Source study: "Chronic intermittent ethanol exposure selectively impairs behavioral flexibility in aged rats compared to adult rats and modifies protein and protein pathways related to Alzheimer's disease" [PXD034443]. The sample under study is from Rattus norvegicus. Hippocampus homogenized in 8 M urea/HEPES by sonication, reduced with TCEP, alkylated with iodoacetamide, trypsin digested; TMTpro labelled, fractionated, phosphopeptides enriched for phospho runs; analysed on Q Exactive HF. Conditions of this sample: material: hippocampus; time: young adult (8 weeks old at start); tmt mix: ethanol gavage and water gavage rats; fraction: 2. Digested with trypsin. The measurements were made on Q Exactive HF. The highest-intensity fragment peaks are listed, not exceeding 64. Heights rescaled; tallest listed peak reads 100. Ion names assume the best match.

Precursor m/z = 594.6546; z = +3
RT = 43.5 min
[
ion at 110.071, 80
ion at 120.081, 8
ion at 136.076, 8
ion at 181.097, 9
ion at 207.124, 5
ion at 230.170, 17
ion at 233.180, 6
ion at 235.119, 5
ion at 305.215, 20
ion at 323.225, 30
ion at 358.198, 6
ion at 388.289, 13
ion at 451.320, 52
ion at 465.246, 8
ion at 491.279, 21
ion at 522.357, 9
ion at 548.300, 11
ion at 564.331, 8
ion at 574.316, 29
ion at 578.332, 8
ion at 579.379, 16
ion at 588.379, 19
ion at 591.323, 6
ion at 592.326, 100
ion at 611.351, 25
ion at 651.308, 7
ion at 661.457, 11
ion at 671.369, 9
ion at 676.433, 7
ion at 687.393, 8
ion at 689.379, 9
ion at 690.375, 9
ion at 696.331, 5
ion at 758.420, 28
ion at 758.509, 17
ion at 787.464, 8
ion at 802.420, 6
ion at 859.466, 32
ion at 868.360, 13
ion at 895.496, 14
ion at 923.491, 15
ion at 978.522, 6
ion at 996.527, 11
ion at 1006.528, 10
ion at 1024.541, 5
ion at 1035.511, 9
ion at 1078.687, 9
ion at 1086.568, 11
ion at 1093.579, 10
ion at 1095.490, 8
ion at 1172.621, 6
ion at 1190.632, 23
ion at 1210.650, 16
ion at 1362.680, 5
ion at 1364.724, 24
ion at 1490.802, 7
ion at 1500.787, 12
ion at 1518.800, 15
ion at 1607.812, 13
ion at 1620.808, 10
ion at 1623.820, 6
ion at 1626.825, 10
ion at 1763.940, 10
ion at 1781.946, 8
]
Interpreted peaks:
451.32 → y1 +K(+304.21)
611.35 → y2 +C(+57.02)
758.42 → y3 +F
859.47 → y4 +T
996.53 → y5 +H
1093.58 → y6 +P
1190.63 → y7 +P
491.28 → b2 +(+304.21)-GE
592.33 → b3 +T
689.38 → b4 +P
923.49 → b6 +PH
1024.54 → b7 +T
978.52 → y5-H2O
1172.62 → y7-H2O
574.32 → b3-H2O
671.37 → b4-H2O
1006.53 → b7-H2O
564.33 → a3
895.50 → a6
1781.95 → precursor
207.12 → int. PH-CO
235.12 → int. PH
110.07 → imm. H
120.08 → imm. F
305.22 → tag ion
Hits:
* (+304.21)-GETPPHTFC(+57.02)K(+304.21) 0.99
Modifications: a TMTpro tag on the N-terminus, carbamidomethylation on C9 and a TMTpro tag on K10
Chemical formula: C67[13C]14H126N16[15N]4O22S
Theoretical neutral mass: 1780.9427 Da
Precursor mass error: -0.4 ppm
Share of listed intensity explained: 56%
Source protein: DENN domain containing 4C (Dennd4c, A0ABK0L1E9)
Residues: 169-178
Protein's organism: Rattus norvegicus
Residues the ladder does not order: G1-E2